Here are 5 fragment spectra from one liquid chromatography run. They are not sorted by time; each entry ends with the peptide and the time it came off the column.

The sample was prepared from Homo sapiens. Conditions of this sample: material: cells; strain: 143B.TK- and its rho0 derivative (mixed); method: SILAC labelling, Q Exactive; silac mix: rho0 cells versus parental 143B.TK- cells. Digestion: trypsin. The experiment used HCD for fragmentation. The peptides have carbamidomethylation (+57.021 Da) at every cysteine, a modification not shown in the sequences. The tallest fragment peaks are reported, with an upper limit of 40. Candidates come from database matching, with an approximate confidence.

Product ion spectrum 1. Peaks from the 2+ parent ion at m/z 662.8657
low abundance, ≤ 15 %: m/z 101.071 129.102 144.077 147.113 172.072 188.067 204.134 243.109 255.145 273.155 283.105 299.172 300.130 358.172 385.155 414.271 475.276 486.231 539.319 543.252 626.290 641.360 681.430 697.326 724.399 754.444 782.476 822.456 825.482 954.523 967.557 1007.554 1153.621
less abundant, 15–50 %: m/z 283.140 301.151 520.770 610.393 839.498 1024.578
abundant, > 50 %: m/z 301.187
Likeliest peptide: (+43.01)-GSLGQGTAPVLPGK
P(correct): 0.99
Identified fragments:
301.187	y3
839.498	y9
301.151	b3
1024.578	y11
610.393	y6
283.140	b3-H2O
358.172	b4
414.271	y4
697.326	b8-H2O
188.067	b2
273.155	a3
204.134	y2
626.290	b7-H2O
681.430	y7
967.557	y10
147.113	y1
543.252	b6
782.476	y8
129.102	y1-H2O
243.109	int(GQG)
299.172	int(LGQ)
486.231	b5
1007.554	y11-NH3
101.071	imm(Q)
475.276	y10-H2O^2
RT: 108.5 min

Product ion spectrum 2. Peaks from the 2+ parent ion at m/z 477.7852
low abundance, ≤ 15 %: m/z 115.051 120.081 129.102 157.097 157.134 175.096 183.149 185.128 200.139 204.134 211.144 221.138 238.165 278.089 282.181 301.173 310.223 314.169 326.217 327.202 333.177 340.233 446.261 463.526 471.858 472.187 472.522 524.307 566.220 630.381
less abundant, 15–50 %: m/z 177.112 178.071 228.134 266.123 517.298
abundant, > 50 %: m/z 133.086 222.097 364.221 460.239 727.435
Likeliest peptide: (+43.01)-AIPLALEGK
P(correct): 0.99
Identified fragments:
727.435	y7
364.221	y7^2
517.298	y5
228.134	b2
630.381	y6
115.051	b1
524.307	int(PLALE)
314.169	int(ALE)
282.181	int(PLA)
200.139	a2
204.134	y2
446.261	y4
333.177	y3
129.102	y1-H2O
RT: 155.1 min

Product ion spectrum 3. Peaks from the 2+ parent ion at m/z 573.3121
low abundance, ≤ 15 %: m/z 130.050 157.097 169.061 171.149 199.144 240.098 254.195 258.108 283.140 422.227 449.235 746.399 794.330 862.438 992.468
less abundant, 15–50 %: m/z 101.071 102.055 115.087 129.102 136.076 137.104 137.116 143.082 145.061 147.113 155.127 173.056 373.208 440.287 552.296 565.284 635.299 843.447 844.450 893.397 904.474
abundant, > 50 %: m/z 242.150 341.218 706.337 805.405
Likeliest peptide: (+43.01)-VVVVAGETGSGK
P(correct): 0.99
Identified fragments:
242.150	b2
341.218	b3
706.337	y8
805.405	y9
635.299	y7
143.082	b1
129.102	y1-H2O
115.087	a1
904.474	y10
102.055	imm(E)
440.287	b4
147.113	y1
145.061	int(GS)
171.149	int(VV-CO)
199.144	int(VV)
258.108	int(AGE)
240.098	int(AGE-H2O)
449.235	y5
RT: 90.9 min

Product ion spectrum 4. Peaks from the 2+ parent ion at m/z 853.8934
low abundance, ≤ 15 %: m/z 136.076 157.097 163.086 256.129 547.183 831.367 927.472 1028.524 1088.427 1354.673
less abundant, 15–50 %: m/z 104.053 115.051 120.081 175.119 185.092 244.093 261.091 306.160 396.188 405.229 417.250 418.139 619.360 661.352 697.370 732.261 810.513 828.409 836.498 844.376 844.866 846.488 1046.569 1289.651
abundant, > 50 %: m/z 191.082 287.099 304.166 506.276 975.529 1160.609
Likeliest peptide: (+43.01)-AGDMENAENILTVMR
P(correct): 0.99
Identified fragments:
287.099	b3
1160.609	y10
506.276	y4
975.529	y8
619.360	y5
846.488	y7
1046.569	y9
306.160	y2
104.053	imm(M)
405.229	y3
1289.651	y11
115.051	b1
244.093	int(EN)
732.261	b7
175.119	y1
418.139	b4
261.091	int(ME)
547.183	b5
1088.427	b10
RT: 181.5 min

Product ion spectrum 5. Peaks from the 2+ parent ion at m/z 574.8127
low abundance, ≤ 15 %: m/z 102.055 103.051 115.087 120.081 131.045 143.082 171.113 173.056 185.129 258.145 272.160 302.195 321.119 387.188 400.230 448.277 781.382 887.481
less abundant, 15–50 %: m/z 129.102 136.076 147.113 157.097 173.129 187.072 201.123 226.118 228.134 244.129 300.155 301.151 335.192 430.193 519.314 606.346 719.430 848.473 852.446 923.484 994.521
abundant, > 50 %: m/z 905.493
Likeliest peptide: (+43.01)-SLGEISALTSK
P(correct): 0.99
Identified fragments:
905.493	y9
606.346	y6
173.129	int(IS-CO)
719.430	y7
226.118	b2-H2O
129.102	y1-H2O
301.151	b3
244.129	b2
335.192	y3
848.473	y8
300.155	int(LGE)
187.072	int(GE)
201.123	int(IS)
147.113	y1
430.193	b4
519.314	y5
131.045	b1
448.277	y4
272.160	int(ISA)
102.055	imm(E)
387.188	int(GEIS)
185.129	int(AL)
887.481	y9-H2O
171.113	int(LG)
103.051	a1
RT: 156.6 min